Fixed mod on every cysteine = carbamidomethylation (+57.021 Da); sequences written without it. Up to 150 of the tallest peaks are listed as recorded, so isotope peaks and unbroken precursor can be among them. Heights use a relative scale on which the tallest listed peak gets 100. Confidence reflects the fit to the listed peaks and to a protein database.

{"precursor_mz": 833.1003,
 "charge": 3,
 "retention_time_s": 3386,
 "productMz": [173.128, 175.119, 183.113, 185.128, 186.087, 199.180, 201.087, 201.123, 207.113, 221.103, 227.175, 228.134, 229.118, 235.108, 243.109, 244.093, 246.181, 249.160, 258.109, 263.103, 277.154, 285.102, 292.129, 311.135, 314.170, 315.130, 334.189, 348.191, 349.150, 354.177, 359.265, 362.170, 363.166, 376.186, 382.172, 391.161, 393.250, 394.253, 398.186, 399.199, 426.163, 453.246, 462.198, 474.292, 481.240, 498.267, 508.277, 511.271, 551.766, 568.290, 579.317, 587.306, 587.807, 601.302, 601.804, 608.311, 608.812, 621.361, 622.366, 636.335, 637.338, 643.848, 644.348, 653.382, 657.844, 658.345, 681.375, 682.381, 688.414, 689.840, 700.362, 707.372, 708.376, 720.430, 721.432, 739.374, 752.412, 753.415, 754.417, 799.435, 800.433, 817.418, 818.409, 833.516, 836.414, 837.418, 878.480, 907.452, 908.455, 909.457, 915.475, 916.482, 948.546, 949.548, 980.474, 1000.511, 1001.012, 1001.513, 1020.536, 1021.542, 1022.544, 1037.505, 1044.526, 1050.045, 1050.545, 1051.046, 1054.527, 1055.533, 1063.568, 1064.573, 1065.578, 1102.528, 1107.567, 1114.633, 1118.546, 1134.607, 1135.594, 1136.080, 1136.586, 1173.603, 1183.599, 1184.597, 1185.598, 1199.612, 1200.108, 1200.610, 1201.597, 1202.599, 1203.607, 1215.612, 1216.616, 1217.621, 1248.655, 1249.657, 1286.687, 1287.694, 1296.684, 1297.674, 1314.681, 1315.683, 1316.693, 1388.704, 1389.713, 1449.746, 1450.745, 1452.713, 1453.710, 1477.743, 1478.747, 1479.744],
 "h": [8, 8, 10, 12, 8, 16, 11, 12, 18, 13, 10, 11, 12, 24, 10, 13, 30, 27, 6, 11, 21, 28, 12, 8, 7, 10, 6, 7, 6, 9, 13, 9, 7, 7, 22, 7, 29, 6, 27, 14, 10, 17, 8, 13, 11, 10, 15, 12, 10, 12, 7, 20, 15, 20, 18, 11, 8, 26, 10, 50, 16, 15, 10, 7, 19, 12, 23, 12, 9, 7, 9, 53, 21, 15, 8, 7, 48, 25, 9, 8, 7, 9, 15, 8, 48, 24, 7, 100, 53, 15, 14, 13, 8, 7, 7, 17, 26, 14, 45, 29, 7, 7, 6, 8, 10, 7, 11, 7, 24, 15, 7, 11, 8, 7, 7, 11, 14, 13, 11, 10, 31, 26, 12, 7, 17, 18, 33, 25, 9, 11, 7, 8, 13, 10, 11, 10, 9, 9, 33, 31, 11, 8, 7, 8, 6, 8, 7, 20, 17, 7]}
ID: VGAGNVVDREGFLYLAEAGADFVK
Assignment confidence: firm
Modifications: none | Formula: C113H173N29O35 | Theoretical neutral mass: 2496.2649 Da | Cleavages seen: 16 of 23 | Protein: IMP dehydrogenase (Cthe_0681, A3DD87)
Matched peaks: 907.452 -> y9+; 908.455 -> y9+ M+1; 707.372 -> y7+; 636.335 -> y6+; 836.414 -> y8+; 1020.536 -> y10+; 1314.681 -> b13+; 1201.597 -> b12+; 1315.683 -> b13+ M+1; 1183.599 -> y11+; 246.181 -> y2+; 393.250 -> y3+; 1021.542 -> y10+ M+1; 249.160 -> int. LY-CO; 1001.012 -> y18++ M+1; 1184.597 -> y11+ M+1; 1202.599 -> b12+ M+1; 235.108 -> int. DF-CO; 837.418 -> y8+ M+1; 382.172 -> b5-NH3+; 708.376 -> y7+ M+1; 277.154 -> int. LY; 1477.743 -> b14+; 601.302 -> b12++; 657.844 -> b13++; 1200.610 -> y23++ M+2; 601.804 -> b12++ M+1; 1200.108 -> y23++ M+1; 1478.747 -> b14+ M+1; 1000.511 -> y18++; 637.338 -> y6+ M+1; 508.277 -> y4+; 818.409 -> y8-H2O+; 909.457 -> y9+ M+2; 399.199 -> b5+; 1001.513 -> y18++ M+2; 244.093 -> int. GAD; 1185.598 -> y11+ M+2; 658.345 -> b13++ M+1; 185.128 -> int. LA; 228.134 -> b3+; 1286.687 -> a13+; 263.103 -> int. DF; 481.240 -> b6-NH3+; 1316.693 -> b13+ M+2; 201.087 -> int. AE; 1054.527 -> b11+; 315.130 -> int. AGAD; 1287.694 -> a13+ M+1; 1050.545 -> y19++ M+1; 243.109 -> int. AGN; 1173.603 -> a12+; 498.267 -> b6+; 1296.684 -> y12+; 1203.607 -> b12+ M+2; 362.170 -> int. DFV; 186.087 -> int. GAG; 1050.045 -> y19++; 1449.746 -> a14+; 579.317 -> y5+; 1479.744 -> b14+ M+2; 739.374 -> b14++; 1037.505 -> b11-NH3+; 1022.544 -> y10+ M+2; 348.191 -> int. YLA; 314.170 -> int. VVD; 1199.612 -> y23++; 1055.533 -> b11+ M+1; 980.474 -> b10-NH3+; 391.161 -> int. GADF; 1051.046 -> y19++ M+2; 1450.745 -> a14+ M+1; 258.109 -> int. EAG; 394.253 -> y3+ M+1

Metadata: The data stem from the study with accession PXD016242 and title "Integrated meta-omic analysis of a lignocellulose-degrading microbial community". Cells separated from substrate by centrifugation, bead-beating lysis, SDS-PAGE with each lane cut into 16 slices, in-gel trypsin digestion, C18 desalting; nanoLC-MS/MS on Q Exactive, 90 min gradient, data-dependent top-10, label-free quantification. Recorded for this sample: organism: SEM1b microbial consortium (Ruminiclostridium thermocellum, Coprothermobacter proteolyticus, Methanothermobacter thermautotrophicus and others); material: cells from culture; medium: spruce cellulose medium; time: 23 h. Digestion protease: trypsin. Measured on Q Exactive (HCD).